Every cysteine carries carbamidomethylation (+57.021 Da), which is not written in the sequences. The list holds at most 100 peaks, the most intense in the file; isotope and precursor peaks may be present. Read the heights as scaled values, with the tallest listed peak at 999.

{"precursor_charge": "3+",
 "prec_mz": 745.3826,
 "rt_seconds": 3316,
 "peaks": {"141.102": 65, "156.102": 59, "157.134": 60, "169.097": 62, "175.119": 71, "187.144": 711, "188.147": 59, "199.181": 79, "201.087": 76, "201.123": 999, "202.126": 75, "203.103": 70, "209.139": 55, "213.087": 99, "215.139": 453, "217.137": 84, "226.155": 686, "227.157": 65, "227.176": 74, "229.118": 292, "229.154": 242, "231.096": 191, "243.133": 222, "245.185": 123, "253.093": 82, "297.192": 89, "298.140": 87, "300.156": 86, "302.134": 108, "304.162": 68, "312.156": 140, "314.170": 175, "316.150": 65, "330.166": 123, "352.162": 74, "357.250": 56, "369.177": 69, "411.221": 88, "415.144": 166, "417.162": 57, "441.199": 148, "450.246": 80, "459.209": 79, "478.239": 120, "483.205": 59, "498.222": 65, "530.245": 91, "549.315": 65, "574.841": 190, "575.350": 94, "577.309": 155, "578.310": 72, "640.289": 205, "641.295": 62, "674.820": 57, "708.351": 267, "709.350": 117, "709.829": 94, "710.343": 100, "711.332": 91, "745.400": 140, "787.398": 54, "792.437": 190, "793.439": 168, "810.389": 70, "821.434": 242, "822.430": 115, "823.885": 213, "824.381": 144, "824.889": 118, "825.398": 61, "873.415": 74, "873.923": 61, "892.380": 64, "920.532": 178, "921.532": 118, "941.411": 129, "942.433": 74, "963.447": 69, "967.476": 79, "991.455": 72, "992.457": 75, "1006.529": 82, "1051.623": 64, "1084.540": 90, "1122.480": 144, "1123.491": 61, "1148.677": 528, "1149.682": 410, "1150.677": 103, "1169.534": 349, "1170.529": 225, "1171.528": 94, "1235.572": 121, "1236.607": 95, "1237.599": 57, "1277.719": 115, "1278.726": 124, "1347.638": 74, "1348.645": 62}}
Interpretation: DITEAPKPDSDPKDHVMIIL
ID confidence: almost certain, 99%
Modifications: none; Formula: C98H160N24O33S; Calculated monoisotopic mass: 2233.1300 Da; Precursor error: -1.8 ppm; Share of listed intensity explained: 37%; Backbone bonds with an ion: 9 of 19; Protein: Nitroalkane oxidase (MMYC01_204518, A0A175W5N1); Organism: Madurella mycetomatis; Cleavage: one end was not made by the enzyme; Order not shown by the fragments: D1-I2, P6-D9, S10-D11, P12-H15, M17-I18
Assigned peaks: 201.12 [a_2], 202.13 [a_2 isotope], 227.18 [y_2-18], 229.12 [b_2], 245.19 [y_2], 297.19 [int. APK], 298.14 [int. EAP], 302.13 [int. TEA], 312.16 [b_3-18], 330.17 [b_3], 352.16 [int. DHV], 415.14 [int. PDSD], 441.20 [b_4-18], 459.21 [b_4], 478.24 [int. PKDH], 483.21 [int. DHVM], 530.25 [b_5], 577.31 [int. PKDHV], 578.31 [int. PKDHV isotope], 640.29 [int. PKPDSD], 641.30 [int. PKPDSD isotope], 708.35 [int. PKDHVM], 709.35 [int. PKDHVM isotope], 823.89 [b_15^2], 824.38 [b_15^2 isotope], 824.89 [b_15^2 2nd isotope], 825.40 [b_15^2 3rd isotope], 873.42 [b_16^2], 873.92 [b_16^2 isotope], 967.48 [b_9], 1169.53 [b_11], 1170.53 [b_11 isotope], 1171.53 [b_11 2nd isotope]

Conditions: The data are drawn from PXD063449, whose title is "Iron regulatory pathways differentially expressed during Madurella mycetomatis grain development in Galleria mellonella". Sample origin: Madurella mycetomatis. Recorded for this sample: strain: MM55; material: mycelia; treatment: iron limitation; time: 7 days; medium: iron-deplete yeast nitrogen base with glucose and glutamine, pH 6.5; extract: SDS lysate, FASP tryptic digest. Digested with trypsin. Fragmentation by HCD; spectra measured on Q Exactive.